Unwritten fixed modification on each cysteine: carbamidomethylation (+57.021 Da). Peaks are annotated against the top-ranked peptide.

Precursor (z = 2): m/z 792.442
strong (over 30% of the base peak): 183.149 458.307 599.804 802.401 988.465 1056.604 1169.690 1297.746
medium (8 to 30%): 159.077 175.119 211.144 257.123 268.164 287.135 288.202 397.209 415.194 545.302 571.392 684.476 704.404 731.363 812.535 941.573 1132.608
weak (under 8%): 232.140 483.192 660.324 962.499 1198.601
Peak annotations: 159.077 = b2, 175.119 = y1, 257.123 = int. QQ, 287.135 = b3, 288.202 = y2, 415.194 = b4, 458.307 = y4, 571.392 = y5, 684.476 = y6, 704.404 = y12-H2O^2, 812.535 = y7, 941.573 = y8, 1056.604 = y9, 1169.690 = y10, 1297.746 = y11
Assignment: SAQQLN(deam)EQLLGLLR - 99%
Modified residues: deamidation on N6
Bond coverage: 11 of 13
Observed mass: 1582.869 Da
Order not shown by the fragments: S1-A2, G11-L12

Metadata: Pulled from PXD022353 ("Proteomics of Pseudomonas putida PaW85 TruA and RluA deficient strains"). The sample originates from Pseudomonas putida KT2440. Proteins were cut into peptides with trypsin. The data come from LTQ Orbitrap XL.